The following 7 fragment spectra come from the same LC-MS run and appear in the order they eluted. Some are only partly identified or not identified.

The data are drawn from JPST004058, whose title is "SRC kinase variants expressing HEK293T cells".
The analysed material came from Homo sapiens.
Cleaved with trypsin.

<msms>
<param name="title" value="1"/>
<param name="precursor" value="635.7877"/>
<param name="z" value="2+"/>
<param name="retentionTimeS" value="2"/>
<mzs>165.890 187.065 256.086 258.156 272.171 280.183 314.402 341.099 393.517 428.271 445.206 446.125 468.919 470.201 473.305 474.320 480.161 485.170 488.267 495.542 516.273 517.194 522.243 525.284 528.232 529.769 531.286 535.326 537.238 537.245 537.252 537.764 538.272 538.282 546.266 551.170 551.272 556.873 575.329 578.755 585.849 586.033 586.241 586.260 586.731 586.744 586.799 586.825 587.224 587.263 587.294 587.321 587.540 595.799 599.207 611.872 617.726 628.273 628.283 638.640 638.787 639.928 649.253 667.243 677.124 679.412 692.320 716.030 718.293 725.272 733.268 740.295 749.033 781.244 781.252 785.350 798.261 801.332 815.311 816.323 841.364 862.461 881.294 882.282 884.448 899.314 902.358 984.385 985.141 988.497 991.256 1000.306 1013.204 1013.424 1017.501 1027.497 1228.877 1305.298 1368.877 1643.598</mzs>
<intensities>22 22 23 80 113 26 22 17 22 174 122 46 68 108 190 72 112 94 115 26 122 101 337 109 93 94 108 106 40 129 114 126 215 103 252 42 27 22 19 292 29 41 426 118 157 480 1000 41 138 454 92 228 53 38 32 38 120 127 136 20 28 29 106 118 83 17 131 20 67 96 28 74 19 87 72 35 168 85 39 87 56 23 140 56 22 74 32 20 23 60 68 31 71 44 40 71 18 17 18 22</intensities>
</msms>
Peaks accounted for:
- 258.156: b2
- 473.305: y4
- 586.799: p-H3PO4++
- 781.244: b6-NH3
- 798.261: b6
- 801.332: b7-H3PO4
- 881.294: b7-H2O
- 882.282: b7-NH3
- 899.314: b7
- 1013.424: y8
Best hit: RTS[Phospho]EEDTPKK
How sure: 90%
Matched intensity: 19% | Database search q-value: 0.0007 | Protein's organism: Homo sapiens | Observed mass: 1269.561 Da

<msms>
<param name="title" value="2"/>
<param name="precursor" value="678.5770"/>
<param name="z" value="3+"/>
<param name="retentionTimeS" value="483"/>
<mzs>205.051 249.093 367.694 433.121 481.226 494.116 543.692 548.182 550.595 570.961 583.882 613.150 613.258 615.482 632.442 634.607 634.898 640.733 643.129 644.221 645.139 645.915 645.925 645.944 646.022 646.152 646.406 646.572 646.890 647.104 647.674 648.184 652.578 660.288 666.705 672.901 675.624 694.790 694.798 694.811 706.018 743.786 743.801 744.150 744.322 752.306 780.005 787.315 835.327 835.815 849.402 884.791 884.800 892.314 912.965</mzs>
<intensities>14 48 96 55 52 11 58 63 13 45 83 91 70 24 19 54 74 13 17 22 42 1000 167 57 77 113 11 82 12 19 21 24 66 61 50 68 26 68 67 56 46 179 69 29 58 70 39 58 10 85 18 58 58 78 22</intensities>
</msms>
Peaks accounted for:
- 367.694: y6++
- 433.121: b3
- 645.915: p-H3PO4+++
- 672.901: p-NH3+++
- 694.798: y12-H3PO4++
- 743.786: y12++
- 752.306: y13-H3PO4++
- 835.815: y14-H3PO4++
- 849.402: y7
- 884.800: y14++
Best hit: HQS[Phospho]DPS[Phospho]EDEDERSSQK
How sure: 80%
Observed mass: 2032.709 Da

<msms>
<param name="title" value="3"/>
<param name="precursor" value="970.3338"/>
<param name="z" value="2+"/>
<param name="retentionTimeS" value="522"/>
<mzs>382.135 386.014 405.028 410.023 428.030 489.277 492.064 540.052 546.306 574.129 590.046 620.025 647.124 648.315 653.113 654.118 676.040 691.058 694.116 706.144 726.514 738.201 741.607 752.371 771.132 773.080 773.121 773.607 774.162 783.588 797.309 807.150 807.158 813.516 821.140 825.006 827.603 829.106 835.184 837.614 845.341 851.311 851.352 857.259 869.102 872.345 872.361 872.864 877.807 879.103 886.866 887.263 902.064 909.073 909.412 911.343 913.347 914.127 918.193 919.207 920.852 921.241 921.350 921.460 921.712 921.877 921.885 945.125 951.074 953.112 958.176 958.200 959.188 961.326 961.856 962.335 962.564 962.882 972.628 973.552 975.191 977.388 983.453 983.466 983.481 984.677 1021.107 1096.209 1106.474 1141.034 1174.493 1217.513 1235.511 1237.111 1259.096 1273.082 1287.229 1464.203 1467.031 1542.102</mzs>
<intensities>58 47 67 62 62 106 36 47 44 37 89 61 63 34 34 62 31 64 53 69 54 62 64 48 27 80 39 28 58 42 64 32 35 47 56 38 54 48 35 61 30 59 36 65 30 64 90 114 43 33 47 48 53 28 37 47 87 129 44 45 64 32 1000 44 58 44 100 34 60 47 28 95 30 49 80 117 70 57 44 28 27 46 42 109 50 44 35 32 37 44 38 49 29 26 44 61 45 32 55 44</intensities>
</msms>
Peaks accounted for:
- 489.277: y4
- 546.306: y5
- 706.144: b6
- 835.184: b7
- 921.350: p-H3PO4++
- 961.326: p-H2O++
- 1217.513: y11-NH3
Best hit: GS[Phospho]GS[Phospho]EQEGEDEEGGERK
How sure: 90%
Matched intensity: 22% | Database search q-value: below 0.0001 | Protein's organism: Homo sapiens | Observed mass: 1938.653 Da

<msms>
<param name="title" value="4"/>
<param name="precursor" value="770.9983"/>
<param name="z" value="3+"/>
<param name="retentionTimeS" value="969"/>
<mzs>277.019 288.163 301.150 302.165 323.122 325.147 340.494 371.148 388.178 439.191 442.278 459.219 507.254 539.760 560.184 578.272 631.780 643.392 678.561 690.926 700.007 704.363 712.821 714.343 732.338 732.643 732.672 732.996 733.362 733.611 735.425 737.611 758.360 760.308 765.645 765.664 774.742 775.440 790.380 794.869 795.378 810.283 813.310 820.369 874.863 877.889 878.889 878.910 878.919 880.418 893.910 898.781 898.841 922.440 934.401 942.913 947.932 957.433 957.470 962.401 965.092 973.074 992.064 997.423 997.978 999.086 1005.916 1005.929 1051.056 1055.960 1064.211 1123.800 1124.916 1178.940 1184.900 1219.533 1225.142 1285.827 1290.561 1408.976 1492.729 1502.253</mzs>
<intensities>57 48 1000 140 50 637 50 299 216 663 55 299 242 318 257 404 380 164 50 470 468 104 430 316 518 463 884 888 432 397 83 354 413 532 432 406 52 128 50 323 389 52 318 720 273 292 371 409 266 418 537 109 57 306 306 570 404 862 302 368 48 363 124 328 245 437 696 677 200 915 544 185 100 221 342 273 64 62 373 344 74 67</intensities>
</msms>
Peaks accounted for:
- 301.150: b3
- 388.178: b4
- 704.363: y14++
- 794.869: y15++
- 878.910: y17++
- 962.401: y18++
- 997.423: y19-NH3++
- 1005.929: y19++
Best hit: SNVSS[Phospho]PAT[Phospho]PTASSSSSTTPTRK
How sure: 15%
Not ruled out: SNVSS[Phospho]PATPTASSSSSTT[Phospho]PTRK - 10%
Observed mass: 2309.973 Da

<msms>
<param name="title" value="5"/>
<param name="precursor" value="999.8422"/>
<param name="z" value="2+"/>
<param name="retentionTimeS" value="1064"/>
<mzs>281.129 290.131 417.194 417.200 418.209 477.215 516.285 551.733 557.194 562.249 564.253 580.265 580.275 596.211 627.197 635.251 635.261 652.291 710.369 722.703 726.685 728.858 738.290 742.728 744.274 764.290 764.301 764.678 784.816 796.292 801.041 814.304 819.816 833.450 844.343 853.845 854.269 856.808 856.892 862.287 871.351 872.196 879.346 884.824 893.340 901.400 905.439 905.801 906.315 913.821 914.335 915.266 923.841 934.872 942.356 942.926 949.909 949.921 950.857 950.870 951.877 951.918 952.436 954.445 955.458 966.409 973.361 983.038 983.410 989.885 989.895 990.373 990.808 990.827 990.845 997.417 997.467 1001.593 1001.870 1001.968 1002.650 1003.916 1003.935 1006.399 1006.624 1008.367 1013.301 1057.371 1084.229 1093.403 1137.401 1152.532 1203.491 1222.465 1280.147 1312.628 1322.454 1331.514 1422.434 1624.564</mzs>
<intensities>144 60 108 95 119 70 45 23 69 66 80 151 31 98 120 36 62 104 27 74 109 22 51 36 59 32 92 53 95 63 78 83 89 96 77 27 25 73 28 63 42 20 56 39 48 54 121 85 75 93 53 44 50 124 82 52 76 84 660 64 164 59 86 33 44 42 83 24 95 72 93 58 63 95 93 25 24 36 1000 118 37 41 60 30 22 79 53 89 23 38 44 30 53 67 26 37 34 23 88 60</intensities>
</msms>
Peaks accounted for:
- 290.131: a3
- 417.200: b4
- 562.249: b5-H2O
- 580.265: b5
- 635.251: y5
- 764.290: y6
- 764.301: b7-H3PO4
- 856.808: y14-H3PO4++
- 862.287: b7
- 879.346: b8-H3PO4
- 893.340: y7
- 905.801: y14++
- 950.857: p-H3PO4++
- 990.845: p-H2O++
- 1008.367: b9-H3PO4
- 1137.401: y9
Best hit: TSEVYS[Phospho]DDEEEEEDDK
How sure: 98%
Matched intensity: 22% | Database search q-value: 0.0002 | Protein's organism: Homo sapiens | Observed mass: 1997.670 Da

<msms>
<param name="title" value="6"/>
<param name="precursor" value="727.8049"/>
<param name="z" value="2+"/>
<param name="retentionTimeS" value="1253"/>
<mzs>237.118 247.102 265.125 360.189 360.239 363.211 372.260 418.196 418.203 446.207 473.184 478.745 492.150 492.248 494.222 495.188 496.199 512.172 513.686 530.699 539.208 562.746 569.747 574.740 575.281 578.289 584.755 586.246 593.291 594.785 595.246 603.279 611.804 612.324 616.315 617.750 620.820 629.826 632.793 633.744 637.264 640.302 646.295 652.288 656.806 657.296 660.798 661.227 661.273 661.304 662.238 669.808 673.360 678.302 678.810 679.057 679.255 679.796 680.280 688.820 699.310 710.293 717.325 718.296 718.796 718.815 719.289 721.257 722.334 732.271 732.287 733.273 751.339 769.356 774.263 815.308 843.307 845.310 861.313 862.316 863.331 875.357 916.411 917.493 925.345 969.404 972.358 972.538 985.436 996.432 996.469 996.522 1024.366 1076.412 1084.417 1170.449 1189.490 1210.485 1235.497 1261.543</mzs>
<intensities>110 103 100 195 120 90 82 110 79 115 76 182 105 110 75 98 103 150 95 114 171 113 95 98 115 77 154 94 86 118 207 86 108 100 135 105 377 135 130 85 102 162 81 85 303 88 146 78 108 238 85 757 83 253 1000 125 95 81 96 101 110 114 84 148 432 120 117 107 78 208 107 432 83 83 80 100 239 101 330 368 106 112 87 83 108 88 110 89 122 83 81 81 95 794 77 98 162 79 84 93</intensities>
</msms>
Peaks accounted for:
- 360.189: b3-H2O
- 418.203: y3
- 495.188: y7++
- 575.281: b5-H2O
- 586.246: y9-H2O++
- 593.291: b5
- 595.246: y9++
- 637.264: y10-NH3++
- 661.227: y4
- 718.296: p-H2O++
- 718.796: p-NH3++
- 722.334: b6
- 732.271: y5
- 733.273: y5 isotope
- 843.307: y6-H2O
- 861.313: y6
- 862.316: y6 isotope
- 1076.412: y8
- 1189.490: y9
Best hit: YTISQEAY[Phospho]DQR selected as M+1
How sure: 90%
Matched intensity: 28% | Observed mass: 1453.595 Da (M+1 peak)

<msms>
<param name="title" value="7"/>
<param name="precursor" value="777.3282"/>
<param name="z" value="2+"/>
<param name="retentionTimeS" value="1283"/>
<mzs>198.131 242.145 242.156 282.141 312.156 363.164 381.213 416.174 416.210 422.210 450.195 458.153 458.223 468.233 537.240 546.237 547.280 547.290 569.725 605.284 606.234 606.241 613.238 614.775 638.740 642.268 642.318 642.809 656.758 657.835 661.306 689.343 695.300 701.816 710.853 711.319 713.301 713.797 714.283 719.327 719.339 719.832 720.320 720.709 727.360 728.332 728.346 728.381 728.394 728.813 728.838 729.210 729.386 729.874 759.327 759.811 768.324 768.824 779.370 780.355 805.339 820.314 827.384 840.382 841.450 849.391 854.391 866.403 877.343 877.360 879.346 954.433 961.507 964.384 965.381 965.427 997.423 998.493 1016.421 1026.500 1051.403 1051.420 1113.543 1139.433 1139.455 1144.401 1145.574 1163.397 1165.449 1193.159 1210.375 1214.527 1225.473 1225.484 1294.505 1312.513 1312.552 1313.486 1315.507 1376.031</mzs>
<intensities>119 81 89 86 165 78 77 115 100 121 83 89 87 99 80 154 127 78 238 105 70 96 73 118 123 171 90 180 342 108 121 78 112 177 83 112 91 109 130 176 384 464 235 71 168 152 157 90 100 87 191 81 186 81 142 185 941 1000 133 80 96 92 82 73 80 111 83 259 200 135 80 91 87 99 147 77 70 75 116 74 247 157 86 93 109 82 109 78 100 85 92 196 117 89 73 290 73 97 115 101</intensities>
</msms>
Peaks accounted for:
- 242.145: b2
- 312.156: b3-NH3
- 416.210: b4
- 547.280: y5
- 569.725: y10++
- 613.238: y11++
- 656.758: y12++
- 713.301: y13++
- 713.797: y13++ isotope
- 714.283: y6
- 728.332: p-H3PO4++
- 768.324: p-H2O++
- 768.824: p-NH3++
- 779.370: y7-H3PO4
- 840.382: b8
- 866.403: y8-H3PO4
- 877.343: y7
- 964.384: y8
- 1051.403: y9
- 1214.527: y12-H3PO4
- 1225.473: y11
- 1294.505: y12-H2O
- 1312.513: y12
Best hit: QLSSSSSYS[Phospho]GDISR
How sure: 85%
Not ruled out: QLSSSSSYSGDIS[Phospho]R - 15%
Matched intensity: 37% | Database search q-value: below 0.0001 | Protein's organism: Homo sapiens | Observed mass: 1552.642 Da